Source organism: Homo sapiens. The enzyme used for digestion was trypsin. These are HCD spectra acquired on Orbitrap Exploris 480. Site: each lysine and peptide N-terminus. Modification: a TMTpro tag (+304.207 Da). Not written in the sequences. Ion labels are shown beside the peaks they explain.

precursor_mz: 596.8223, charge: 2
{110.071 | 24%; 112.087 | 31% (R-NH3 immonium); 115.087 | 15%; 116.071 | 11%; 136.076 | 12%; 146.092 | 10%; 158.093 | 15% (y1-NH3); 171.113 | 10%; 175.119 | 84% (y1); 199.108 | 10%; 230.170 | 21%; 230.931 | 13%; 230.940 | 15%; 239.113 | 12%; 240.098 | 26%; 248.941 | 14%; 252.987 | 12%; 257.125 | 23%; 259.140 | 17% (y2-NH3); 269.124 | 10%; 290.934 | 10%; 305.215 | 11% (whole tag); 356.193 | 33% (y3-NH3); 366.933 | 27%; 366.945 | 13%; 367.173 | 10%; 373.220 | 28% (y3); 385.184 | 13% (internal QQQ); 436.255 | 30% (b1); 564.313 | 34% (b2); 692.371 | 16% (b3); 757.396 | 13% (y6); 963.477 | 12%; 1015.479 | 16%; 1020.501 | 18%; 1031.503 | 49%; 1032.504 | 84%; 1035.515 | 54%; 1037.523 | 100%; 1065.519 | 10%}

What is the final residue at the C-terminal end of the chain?
The residue is arginine (R).

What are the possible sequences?
MQQQPTR
Certainty: near certain, 99%
Other possibilities: nothing close

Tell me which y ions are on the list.
y1, y3 and y6.

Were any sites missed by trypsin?
Zero missed sites.